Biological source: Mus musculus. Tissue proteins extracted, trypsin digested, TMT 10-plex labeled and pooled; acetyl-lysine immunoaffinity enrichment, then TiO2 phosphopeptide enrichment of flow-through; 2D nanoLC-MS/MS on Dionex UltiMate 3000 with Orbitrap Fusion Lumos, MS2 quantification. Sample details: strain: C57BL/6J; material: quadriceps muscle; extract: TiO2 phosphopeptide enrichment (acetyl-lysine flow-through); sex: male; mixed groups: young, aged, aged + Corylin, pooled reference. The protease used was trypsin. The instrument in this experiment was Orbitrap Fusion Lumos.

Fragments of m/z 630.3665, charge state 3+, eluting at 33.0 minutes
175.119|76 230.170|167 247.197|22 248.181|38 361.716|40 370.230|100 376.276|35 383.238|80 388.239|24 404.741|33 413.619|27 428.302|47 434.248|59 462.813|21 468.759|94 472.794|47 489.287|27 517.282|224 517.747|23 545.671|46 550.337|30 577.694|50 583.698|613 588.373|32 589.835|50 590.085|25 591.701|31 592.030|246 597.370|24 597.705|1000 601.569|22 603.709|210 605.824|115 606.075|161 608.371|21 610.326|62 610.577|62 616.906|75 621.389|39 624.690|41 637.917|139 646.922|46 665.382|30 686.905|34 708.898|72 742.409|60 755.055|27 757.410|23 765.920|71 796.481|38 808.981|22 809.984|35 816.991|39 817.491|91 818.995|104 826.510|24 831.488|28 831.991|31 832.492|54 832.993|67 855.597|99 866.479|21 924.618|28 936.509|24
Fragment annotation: {"y1 +R": 175.119, "y5": 855.597, "y5^2+": 428.302, "y9^2+": 686.905, "b2 +(+229.16)-SA": 388.239, "b3 +E": 517.282, "b6^2+ +PPR": 434.248, "b7^2+ +S(+79.97)": 517.747, "y6-H3PO4": 924.618, "y6-H3PO4^2+": 462.813, "y9-H3PO4^2+": 637.917, "b2-H2O": 370.230, "b7-H3PO4": 936.509, "b7-H3PO4^2+": 468.759, "a3": 489.287, "precursor-H3PO4^3+": 597.705, "precursor-NH3^3+": 624.690, "cleaved tag": 230.170}
Proposed peptide: (+229.16)-SAEPPRS(+79.97)PLLK(+229.16)R (0.90)
PTMs: a TMT 6/10/11-plex tag on the N-terminus, phosphorylation on S7 and a TMT 6/10/11-plex tag on K11
Elemental formula: C75[13C]8H144N21[15N]2O24P
Monoisotopic mass: 1888.0701 Da
Error: +4.0 ppm
Matched intensity: 42%
Cleavages seen: 5 of 11
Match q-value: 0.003
Neutral mass: 1888.078 Da
Stretches of unproven order: S1-A2, P4-R6, P8-K11